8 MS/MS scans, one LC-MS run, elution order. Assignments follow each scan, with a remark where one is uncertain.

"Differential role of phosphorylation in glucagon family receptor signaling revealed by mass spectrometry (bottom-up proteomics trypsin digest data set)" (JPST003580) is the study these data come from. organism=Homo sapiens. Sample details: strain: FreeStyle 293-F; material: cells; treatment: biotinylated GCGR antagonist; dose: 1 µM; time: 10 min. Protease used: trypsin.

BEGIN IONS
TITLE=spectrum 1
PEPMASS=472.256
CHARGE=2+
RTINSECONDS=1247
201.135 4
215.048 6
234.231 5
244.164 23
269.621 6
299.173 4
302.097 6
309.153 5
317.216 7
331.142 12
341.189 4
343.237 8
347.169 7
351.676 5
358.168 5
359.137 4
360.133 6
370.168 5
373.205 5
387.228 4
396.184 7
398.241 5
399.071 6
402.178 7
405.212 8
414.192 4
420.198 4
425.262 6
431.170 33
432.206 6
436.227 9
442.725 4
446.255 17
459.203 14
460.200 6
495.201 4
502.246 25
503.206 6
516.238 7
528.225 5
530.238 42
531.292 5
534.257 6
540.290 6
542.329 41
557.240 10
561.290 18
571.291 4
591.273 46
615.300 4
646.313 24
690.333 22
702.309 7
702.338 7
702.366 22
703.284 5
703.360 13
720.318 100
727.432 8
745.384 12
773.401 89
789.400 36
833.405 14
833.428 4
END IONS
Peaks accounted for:
244.164: y2
343.237: y3
542.329: y5
702.366: y6
773.401: y7
402.178: b4
299.173: internal AQV
331.142: internal VAC(cam)
360.133: internal C(cam)AQ
431.170: internal AC(cam)AQ
459.203: internal C(cam)AQV
Interpretation: AVAC(cam)AQVPK (98%)

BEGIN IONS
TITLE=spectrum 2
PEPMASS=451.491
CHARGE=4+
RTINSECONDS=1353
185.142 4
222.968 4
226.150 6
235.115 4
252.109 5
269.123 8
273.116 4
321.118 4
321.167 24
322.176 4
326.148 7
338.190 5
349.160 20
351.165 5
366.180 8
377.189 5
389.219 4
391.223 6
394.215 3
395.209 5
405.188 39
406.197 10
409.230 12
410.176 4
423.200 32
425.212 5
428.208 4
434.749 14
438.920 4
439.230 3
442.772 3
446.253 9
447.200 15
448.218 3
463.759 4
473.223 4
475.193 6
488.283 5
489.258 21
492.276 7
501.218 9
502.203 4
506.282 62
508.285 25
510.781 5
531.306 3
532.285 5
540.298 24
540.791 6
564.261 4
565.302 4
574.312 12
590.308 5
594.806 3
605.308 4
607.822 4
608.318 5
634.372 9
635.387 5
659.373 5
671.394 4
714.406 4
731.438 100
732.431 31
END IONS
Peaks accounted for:
409.230: y3
506.282: y4
634.372: y5
731.438: y6
434.749: y7^2
540.298: y10^2
394.215: y11^3
269.123: b4
366.180: b5
423.200: b6
391.223: y3-H2O
489.258: y4-NH3
714.406: y6-NH3
405.188: b6-H2O
605.308: b8-H2O
252.109: internal GGH
349.160: internal PGGH
574.312: internal PGGHPK
Interpretation: PGGGPGLSTPGGHPKPPHR (99%)

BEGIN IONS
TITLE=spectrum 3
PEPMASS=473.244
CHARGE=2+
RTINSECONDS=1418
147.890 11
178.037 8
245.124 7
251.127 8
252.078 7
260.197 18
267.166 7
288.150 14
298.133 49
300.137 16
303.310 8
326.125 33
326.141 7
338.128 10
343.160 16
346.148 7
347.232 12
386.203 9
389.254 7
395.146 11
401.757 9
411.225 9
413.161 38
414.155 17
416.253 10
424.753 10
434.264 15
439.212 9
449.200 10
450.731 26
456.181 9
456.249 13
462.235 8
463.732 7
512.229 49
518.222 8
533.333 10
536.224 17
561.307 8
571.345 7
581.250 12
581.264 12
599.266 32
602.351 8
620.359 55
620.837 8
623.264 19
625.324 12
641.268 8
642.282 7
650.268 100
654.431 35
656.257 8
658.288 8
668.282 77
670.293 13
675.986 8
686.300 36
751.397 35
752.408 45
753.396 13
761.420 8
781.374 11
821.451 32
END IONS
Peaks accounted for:
260.197: y2
347.232: y3
434.264: y4
533.333: y5
267.166: y5^2
620.359: y6
751.397: y7
326.125: b2
413.161: b3
512.229: b4
599.266: b5
300.137: b5^2
686.300: b6
416.253: y4-H2O
602.351: y6-H2O
395.146: b3-H2O
581.250: b5-H2O
668.282: b6-H2O
781.374: b7-H2O
298.133: a2
Interpretation: (cam)-HMSVSSIK (80%); or H(cam)MSVSSIK (10%)
The site of the modification is ambiguous.

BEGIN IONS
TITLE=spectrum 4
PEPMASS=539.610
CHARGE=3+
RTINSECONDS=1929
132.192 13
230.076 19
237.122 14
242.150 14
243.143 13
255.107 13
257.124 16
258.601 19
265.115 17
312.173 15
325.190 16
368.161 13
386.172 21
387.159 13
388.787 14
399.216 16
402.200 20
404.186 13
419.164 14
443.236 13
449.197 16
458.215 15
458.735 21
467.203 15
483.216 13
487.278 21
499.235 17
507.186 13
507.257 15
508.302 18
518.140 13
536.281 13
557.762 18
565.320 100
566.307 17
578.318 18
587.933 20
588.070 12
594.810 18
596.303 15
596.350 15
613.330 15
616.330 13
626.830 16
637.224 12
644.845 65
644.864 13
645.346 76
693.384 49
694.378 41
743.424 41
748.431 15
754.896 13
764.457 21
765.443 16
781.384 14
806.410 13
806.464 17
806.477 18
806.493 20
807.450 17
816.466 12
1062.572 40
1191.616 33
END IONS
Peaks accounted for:
312.173: y2
508.302: y4
565.320: y5
693.384: y6
806.464: y7
1062.572: y10
1191.616: y11
644.845: y12^2
694.378: y13^2
230.076: b2
257.124: internal GAQ
483.216: internal PEGAQ
596.303: internal PEGAQL
645.346: y12^2 isotope
Interpretation: (cam)-DGVPEGAQLQGPVHR (60%); or D(cam)GVPEGAQLQGPVHR (5%); or other (35%)
The site of the modification is ambiguous.

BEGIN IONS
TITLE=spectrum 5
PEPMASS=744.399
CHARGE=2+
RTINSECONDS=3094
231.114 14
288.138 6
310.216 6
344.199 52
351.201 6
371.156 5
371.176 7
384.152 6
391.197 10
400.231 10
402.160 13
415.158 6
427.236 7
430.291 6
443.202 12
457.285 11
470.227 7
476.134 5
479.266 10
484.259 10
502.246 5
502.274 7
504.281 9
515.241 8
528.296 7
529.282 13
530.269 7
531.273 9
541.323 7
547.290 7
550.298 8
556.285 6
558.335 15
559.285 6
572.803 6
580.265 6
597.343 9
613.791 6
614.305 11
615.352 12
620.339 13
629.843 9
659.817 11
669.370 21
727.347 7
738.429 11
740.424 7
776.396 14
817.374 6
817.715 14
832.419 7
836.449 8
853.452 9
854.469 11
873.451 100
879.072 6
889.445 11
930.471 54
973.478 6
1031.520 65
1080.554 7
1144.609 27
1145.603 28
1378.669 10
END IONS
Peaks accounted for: -
Interpretation: unidentified

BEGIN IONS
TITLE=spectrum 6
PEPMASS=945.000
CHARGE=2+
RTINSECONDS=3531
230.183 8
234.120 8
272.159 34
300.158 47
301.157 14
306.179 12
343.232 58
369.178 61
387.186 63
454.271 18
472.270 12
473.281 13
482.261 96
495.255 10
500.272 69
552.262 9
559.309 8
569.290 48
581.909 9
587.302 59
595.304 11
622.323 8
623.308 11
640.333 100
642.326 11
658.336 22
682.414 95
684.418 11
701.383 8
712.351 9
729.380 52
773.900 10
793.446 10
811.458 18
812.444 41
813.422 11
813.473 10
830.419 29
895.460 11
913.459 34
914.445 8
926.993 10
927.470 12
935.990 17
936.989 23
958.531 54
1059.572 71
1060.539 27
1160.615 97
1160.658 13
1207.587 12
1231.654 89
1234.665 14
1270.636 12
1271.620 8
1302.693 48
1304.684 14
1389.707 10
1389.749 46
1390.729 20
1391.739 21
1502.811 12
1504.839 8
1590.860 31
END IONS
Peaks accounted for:
343.232: y3
472.270: y4
682.414: y6
811.458: y7
958.531: y8
1059.572: y9
1160.615: y10
1231.654: y11
1302.693: y12
1389.707: y13
1502.811: y14
300.158: b2
387.186: b3
500.272: b4
587.302: b5
658.336: b6
729.380: b7
830.419: b8
1207.587: b11
454.271: y4-H2O
793.446: y7-H2O
369.178: b3-H2O
482.261: b4-H2O
569.290: b5-H2O
640.333: b6-H2O
913.459: b9-H2O
1060.539: b10-H2O
272.159: a2
559.309: a5
701.383: a7
935.990: precursor-H2O^2
Interpretation: (cam)-LESLSAATTFEPLEPVK (75%); or other (25%)

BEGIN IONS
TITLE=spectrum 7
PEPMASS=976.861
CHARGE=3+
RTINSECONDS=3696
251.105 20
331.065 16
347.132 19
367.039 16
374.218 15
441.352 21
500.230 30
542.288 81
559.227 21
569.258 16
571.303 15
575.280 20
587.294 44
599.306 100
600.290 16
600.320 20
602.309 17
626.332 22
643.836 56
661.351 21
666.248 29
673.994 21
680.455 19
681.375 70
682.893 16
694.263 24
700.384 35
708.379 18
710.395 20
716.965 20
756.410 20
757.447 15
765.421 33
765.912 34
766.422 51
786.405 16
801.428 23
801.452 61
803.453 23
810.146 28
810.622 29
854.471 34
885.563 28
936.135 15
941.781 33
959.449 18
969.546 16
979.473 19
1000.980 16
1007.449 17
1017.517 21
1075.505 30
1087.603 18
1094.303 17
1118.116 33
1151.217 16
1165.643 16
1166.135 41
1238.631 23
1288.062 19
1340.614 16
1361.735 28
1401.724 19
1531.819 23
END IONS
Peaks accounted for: -
Interpretation: unidentified

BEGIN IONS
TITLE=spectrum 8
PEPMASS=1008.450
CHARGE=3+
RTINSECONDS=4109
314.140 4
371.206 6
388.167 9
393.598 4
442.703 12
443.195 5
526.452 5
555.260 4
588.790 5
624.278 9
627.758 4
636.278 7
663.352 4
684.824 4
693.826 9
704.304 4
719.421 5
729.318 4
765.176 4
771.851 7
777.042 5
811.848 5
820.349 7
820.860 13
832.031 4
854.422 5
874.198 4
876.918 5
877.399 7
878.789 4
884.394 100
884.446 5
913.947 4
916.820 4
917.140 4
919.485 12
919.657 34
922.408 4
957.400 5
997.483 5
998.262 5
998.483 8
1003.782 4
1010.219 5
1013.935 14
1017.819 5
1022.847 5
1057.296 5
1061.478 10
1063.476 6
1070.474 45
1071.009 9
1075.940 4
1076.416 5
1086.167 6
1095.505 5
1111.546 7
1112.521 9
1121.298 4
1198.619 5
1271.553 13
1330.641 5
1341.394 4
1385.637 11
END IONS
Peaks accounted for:
314.140: y3
624.278: y5
884.394: y7
442.703: y7^2
997.483: y8
1271.553: y10
636.278: y10^2
854.422: b8
820.349: b15^2
1013.935: b18^2
1070.474: b19^2
443.195: y4-H2O
627.758: y10-NH3^2
811.848: b15-NH3^2
1061.478: b19-H2O^2
388.167: internal LC(cam)N
Interpretation: ENGFHGLVAYDSDYALC(cam)NIPYYFSAH (90%)